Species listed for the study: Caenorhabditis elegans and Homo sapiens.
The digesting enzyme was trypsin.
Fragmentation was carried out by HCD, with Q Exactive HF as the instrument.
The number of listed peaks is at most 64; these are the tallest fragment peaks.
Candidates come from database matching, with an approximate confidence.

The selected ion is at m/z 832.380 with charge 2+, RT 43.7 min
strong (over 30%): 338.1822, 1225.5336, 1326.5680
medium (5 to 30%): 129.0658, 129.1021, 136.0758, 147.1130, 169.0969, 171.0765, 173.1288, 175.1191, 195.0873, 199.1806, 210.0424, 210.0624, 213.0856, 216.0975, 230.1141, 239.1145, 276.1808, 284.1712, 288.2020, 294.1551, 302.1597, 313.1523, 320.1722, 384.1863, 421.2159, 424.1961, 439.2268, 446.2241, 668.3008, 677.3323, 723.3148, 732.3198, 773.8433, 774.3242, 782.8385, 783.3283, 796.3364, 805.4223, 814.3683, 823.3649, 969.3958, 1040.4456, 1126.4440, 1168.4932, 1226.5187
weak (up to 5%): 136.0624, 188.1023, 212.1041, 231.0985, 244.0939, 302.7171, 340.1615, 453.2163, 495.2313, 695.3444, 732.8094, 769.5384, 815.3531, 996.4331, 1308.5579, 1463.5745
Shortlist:
- VTHTGQAWDQSDYR (0.99)
PTMs: none
Formula: C71H102N22O25
Peaks accounted for: [(136.0758, "Y immonium"), (173.1288, "a2"), (175.1191, "y1"), (188.1023, "int(QS-CO)"), (216.0975, "int(QS)"), (239.1145, "int(TH)"), (244.0939, "int(DQ)"), (320.1722, "b3-H2O"), (338.1822, "b3"), (340.1615, "int(THT)"), (421.2159, "b4-H2O"), (424.1961, "int(HTGQ)"), (439.2268, "b4"), (453.2163, "y3"), (668.3008, "y5"), (677.3323, "b7-H2O"), (695.3444, "b7"), (723.3148, "y12-H2O 2+"), (732.3198, "y12 2+"), (773.8433, "y13-H2O 2+"), (774.3242, "y13-NH3 2+"), (782.8385, "y13 2+"), (783.3283, "y6"), (823.3649, "prec-H2O 2+"), (969.3958, "y7"), (1040.4456, "y8"), (1168.4932, "y9"), (1225.5336, "y10"), (1308.5579, "b12-H2O"), (1326.5680, "b12")]